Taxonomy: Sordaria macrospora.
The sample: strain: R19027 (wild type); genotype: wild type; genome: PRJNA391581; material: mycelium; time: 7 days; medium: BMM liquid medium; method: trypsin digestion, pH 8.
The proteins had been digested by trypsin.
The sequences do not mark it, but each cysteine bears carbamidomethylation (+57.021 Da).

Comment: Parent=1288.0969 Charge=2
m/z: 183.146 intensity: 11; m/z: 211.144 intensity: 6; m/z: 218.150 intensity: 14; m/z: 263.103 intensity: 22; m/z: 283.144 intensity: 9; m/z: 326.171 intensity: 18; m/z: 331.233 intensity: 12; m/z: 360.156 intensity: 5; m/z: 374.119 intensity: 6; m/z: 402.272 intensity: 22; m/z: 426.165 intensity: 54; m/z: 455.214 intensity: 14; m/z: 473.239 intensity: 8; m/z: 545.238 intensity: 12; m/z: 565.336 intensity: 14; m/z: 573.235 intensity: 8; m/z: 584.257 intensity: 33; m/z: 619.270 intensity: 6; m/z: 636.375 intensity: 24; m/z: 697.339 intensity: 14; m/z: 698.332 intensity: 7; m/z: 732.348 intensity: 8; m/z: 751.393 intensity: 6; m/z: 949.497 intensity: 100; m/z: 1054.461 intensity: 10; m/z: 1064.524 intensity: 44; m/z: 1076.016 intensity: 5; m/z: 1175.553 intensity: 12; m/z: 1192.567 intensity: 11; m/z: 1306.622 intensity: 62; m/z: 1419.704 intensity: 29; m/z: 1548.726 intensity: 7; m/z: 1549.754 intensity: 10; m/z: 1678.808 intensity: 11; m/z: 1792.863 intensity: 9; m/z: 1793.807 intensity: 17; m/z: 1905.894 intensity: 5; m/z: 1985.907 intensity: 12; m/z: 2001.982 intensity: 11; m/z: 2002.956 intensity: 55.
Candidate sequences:
1. FDYFPIDEEINQDPTDAYALAK [confident]
Molecular formula: C118H167N25O40; Calculated mass: 2574.1802 Da; Explained intensity: 85%; Cleavages seen: 16 of 21; Protein match: NAD-dependent epimerase/dehydratase domain-containing protein (SMACR_08813, A0A8S8ZDX6); Location: 128-149; Stretches of unproven order: F1-D2, I6-E8, P14-T15, A21-K22
Peak annotations:
m/z 211.144: internal PI
m/z 218.150: y2
m/z 263.103: b2
m/z 326.171: internal PID
m/z 331.233: y3
m/z 374.119: internal DEE
m/z 402.272: y4
m/z 426.165: b3
m/z 455.214: internal PIDE
m/z 473.239: internal FPID
m/z 545.238: a4
m/z 565.336: y5
m/z 573.235: b4
m/z 584.257: internal PIDEE
m/z 619.270: internal PTDAYA
m/z 636.375: y6
m/z 697.339: internal PIDEEI
m/z 751.393: y7
m/z 949.497: y9
m/z 1064.524: y10
m/z 1175.553: y11-NH3
m/z 1192.567: y11
m/z 1306.622: y12
m/z 1419.704: y13
m/z 1548.726: y14
m/z 1905.894: y17
m/z 1985.907: y18-NH3
m/z 2002.956: y18